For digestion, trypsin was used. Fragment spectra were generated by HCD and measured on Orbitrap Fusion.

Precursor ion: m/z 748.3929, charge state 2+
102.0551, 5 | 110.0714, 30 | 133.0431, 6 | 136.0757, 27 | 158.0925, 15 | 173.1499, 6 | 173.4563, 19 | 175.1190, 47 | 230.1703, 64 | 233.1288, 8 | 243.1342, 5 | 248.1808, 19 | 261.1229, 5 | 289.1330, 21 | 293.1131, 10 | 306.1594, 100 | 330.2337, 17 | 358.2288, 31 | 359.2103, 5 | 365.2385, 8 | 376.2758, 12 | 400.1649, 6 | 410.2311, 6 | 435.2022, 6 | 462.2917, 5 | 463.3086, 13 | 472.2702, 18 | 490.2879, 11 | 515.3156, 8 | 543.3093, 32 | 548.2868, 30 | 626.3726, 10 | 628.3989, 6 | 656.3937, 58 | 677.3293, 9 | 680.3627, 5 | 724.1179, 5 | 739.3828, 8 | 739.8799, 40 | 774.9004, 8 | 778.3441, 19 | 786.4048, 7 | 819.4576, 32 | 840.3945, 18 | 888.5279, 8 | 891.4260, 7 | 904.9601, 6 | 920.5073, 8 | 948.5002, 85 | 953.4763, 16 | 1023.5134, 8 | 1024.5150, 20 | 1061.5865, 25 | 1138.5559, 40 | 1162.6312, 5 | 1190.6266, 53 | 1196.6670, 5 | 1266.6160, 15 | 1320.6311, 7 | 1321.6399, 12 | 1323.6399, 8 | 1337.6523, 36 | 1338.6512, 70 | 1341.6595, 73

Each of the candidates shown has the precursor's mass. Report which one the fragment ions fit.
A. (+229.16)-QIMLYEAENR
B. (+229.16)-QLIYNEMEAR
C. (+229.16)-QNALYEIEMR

C, i.e. (+229.16)-QNALYEIEMR. b and y ions matched: 4 for A, 4 for B and 17 for C.

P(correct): 0.99
Matched peaks: 102.06 = E immonium | 136.08 = Y immonium | 158.09 = y1-NH3 | 175.12 = y1 | 230.17 = intact tag | 243.13 = int EI | 289.13 = y2-NH3 | 293.11 = int YE | 306.16 = y2 | 330.23 = a1 | 358.23 = b1 | 435.20 = y3 | 472.27 = b2 | 515.32 = a3 | 543.31 = b3 | 548.29 = y4 | 628.40 = a4 | 656.39 = b4 | 677.33 = y5 | 739.38 = precursor-H2O^2 | 739.88 = precursor-NH3^2 | 819.46 = b5 | 840.39 = y6 | 920.51 = a6 | 948.50 = b6 | 953.48 = y7 | 1024.52 = y8 | 1061.59 = b7 | 1138.56 = y9 | 1162.63 = a8 | 1190.63 = b8